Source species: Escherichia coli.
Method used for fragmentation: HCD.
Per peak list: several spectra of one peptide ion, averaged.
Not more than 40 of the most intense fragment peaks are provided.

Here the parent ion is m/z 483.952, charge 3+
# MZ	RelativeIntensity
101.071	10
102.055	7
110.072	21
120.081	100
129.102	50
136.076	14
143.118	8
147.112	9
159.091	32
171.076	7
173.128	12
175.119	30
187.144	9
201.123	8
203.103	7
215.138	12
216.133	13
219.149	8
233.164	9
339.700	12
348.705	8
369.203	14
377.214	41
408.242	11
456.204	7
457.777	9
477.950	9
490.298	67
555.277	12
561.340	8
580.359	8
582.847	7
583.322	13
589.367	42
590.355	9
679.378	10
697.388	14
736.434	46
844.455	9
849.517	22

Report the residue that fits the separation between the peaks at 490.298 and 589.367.
Between the peaks lies a gap of 99.069, matching valine (V), for which the residue mass is 99.068.

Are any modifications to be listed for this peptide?
No, none to report.

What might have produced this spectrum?
QSGLSKLFVLTTR
Match confidence: almost certain

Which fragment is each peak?
101.071 a1, 120.081 immonium F, 173.128 internal-LS-CO, 175.119 y1, 187.144 internal-LT-CO, 201.123 internal-LS, 203.103 internal-TT, 215.138 internal-LT, 216.133 internal-SK, 348.705 b7-H2O++, 377.214 y3, 456.204 b5-NH3, 477.950 precursor-H2O+++, 490.298 y4, 580.359 y10-H2O++, 583.322 b6-H2O, 589.367 y5, 697.388 b7-NH3, 736.434 y6, 844.455 b8-NH3, 849.517 y7

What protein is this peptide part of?
Amino-acid acetyltransferase (argA, P0A6C5), residues 391 to 403.

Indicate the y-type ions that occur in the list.
y1, y3, y4, y5, y6 and y7.

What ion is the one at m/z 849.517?
What appears at m/z 849.517 is y7, namely the last 7 residues (LFVLTTR), charge 1+.